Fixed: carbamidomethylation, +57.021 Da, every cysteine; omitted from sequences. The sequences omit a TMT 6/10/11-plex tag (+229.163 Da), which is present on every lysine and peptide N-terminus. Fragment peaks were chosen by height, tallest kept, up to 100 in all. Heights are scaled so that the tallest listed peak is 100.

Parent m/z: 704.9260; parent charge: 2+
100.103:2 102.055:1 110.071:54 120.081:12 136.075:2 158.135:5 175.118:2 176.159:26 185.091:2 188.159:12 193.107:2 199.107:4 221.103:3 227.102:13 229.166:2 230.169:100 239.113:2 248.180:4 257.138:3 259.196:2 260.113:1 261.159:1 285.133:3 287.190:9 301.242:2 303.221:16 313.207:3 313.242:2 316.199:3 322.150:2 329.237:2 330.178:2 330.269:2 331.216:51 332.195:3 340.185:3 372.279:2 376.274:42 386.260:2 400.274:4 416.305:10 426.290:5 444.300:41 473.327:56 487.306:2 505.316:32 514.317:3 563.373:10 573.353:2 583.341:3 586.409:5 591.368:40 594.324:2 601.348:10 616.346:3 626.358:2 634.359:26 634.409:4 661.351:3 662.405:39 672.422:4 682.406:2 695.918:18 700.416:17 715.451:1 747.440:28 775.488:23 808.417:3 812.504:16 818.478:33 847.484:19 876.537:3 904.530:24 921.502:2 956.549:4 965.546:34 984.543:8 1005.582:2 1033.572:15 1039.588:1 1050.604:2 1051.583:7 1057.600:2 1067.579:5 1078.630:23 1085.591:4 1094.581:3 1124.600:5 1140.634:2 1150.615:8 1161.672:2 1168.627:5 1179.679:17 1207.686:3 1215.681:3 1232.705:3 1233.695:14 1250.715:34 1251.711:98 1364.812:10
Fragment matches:
* 376.274 = y1
* 505.316 = y2
* 634.359 = y3
* 747.440 = y4
* 818.478 = y5
* 965.546 = y6
* 1078.630 = y7
* 331.216 = b1
* 444.300 = b2
* 591.368 = b3
* 662.405 = b4
* 775.488 = b5
* 904.530 = b6
* 1033.572 = b7
* 487.306 = y2-H2O
* 616.346 = y3-H2O
* 426.290 = b2-H2O
* 573.353 = b3-H2O
* 303.221 = a1
* 416.305 = a2
* 563.373 = a3
* 634.409 = a4
* 876.537 = a6
* 1005.582 = a7
* 695.918 = parent-H2O++
* 261.159 = int(LF)
* 332.195 = int(LFA)
* 102.055 = immonium E
* 120.081 = immonium F
* 230.169 = tag ion
Call: TLFALEEK, probability 99%
Molecular formula: C60[13C]8H111N11[15N]2O18 | Theoretical neutral mass: 1407.8379 Da | Taxon: Nematostella vectensis | Measured neutral mass: 1407.837 Da | Residues the ladder does not order: none

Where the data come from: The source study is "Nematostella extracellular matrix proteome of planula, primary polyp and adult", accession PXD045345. Taxonomy: Nematostella vectensis. Sample conditions: material: decellularized mesoglea (extracellular matrix). The digesting enzyme was trypsin. Data acquired on Q Exactive.